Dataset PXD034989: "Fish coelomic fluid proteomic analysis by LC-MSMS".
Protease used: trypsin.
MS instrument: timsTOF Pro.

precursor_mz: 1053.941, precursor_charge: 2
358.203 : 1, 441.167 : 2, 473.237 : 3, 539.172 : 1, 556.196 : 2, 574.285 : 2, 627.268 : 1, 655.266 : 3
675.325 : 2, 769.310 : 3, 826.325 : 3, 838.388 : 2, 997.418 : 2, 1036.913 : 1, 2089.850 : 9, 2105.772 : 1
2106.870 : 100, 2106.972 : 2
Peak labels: 358.203 y(3) +PNK, 473.237 y(4) +D, 574.285 y(5) +T, 675.325 y(6) +T, 838.388 y(7) +Y, 441.167 b(4), 556.196 b(5) +D, 655.266 b(6) +V, 769.310 b(7) +N, 826.325 b(8) +G, 539.172 b(5)-NH3, 627.268 a(6), 2106.870 prec
Top candidate: NPDNDVNGPWC(cam)YTTDPNK, 99%
Modified residues: carbamidomethylation on C11
Chemical formula: C89H127N25O33S
Theoretical neutral mass: 2105.8749 Da